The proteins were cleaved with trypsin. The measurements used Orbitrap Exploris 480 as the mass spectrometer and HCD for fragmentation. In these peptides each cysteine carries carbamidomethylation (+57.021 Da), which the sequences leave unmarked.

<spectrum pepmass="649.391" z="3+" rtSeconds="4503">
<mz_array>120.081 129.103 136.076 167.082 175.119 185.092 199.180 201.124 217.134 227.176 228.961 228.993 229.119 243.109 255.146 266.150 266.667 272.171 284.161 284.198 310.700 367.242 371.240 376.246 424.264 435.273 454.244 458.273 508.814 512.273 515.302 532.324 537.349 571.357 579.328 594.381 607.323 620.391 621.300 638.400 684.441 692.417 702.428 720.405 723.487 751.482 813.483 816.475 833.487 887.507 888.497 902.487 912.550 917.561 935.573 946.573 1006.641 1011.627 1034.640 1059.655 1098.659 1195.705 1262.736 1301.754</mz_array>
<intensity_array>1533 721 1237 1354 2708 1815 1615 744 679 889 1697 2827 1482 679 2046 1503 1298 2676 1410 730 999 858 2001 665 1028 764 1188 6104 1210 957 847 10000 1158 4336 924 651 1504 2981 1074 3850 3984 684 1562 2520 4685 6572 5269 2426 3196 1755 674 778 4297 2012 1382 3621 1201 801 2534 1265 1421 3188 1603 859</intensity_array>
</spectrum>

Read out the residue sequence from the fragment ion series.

The precursor ion (m/z 649.391, charge 3+) has a neutral mass of 1945.151 Da.

y fragments, read from the C-terminus, starting with one water and one proton (19.018):
y1 175.119: +156.101 = R
y3 435.273: +260.154 = perhaps F + L/I (order unknown)
y4 532.324: +97.051 = P
y6 702.428: +170.104 = perhaps A + V, or G + L/I (order unknown)
y7 816.475: +114.047 = N
y8 887.507: +71.032 = A
Going from the last y ion to the whole peptide (MH+): 1058.65 = residues not identified by this step

b ladder (N-terminus first), start = proton (1.007):
b2 227.176: +226.169 = possibly L/I + L/I
b 607.323: +380.147 = residues not identified by this step
b 720.405: +113.082 = L/I
b 833.487: +113.082 = L/I
b 946.573: +113.086 = L/I
b 1059.655: +113.082 = L/I
b 1301.754: +242.099 = perhaps N + Q (order unknown)

Between the cleavages of b 1301.754 and y 702.428, by the precursor mass: 57.02 = G
Between the cleavages of b 1301.754 and y 532.324, by the precursor mass: 113.09 = L/I

The steps fix [gap 226.169][gap 380.147]LLLLANGLP[gap 260.154]R, where a mass stands for residues that they leave open. Mass does not tell L from I, so L stands for either.

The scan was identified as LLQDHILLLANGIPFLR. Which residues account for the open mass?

226.169 = LL (calculated 226.168)
380.147 = QDH (calculated 380.144)
260.154 = FL (calculated 260.152)
Peptide mass: 1945.151 Da (calculated).

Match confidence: firm, 99%
Annotated peaks: [(120.081, "Imm-F"), (175.119, "y1"), (199.180, "a2"), (227.176, "b2"), (243.109, "int. ANG"), (266.667, "y4++"), (435.273, "y3"), (515.302, "y4-NH3"), (532.324, "y4"), (579.328, "a5"), (607.323, "b5"), (702.428, "y6"), (720.405, "b6"), (816.475, "y7"), (833.487, "b7"), (887.507, "y8"), (946.573, "b8"), (1059.655, "b9"), (1301.754, "b12")]